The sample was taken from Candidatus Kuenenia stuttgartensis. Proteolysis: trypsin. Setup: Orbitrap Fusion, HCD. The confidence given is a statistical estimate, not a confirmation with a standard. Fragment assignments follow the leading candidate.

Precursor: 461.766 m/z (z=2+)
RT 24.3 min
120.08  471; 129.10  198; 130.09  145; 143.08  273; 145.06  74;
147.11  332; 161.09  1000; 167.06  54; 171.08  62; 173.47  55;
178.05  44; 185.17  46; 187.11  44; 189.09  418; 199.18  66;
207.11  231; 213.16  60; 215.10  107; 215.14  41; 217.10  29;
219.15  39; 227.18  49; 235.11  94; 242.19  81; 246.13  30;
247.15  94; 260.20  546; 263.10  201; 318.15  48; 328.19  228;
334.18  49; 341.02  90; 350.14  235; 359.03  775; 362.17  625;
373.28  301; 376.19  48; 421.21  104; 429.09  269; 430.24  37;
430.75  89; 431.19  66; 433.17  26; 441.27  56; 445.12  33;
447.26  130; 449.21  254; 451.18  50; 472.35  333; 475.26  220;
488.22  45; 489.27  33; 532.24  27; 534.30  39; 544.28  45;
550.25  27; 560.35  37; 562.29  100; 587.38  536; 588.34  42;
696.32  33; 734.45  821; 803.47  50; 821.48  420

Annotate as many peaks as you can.
y1 147.11, y2 260.20, y3 373.28, y4 472.35, y5 587.38, y6 734.45, y7 821.48, b2 189.09, b4 451.18, b5 550.25, y1-H2O 129.10, y1-NH3 130.09, y2-H2O 242.19, y7-H2O 803.47, b2-H2O 171.08, b3-H2O 318.15, b4-H2O 433.17, b5-H2O 532.24, a2 161.09, int. VI-CO 185.17, int. DV-CO 187.11, int. IL-CO 199.18, int. SF-CO 207.11, int. VI 213.16, int. DV 215.10, int. SF-H2O 217.10, int. IL 227.18, int. SF 235.11, int. FD 263.10, int. DVI 328.19, int. SFD 350.14, int. FDV 362.17, int. DVIL 441.27, int. SFDV 449.21, int. FDVI 475.26, Imm-F 120.08

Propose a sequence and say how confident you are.
1. TSFDVILK (very high)

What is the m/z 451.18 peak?
The peak at m/z 451.18 comes from b4, that is, the first 4 residues (TSFD), charge 1+.

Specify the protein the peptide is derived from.
Large ribosomal subunit protein bL12 (rplL, Q1Q129, Kuenenia stuttgartiensis), residues 70 to 77.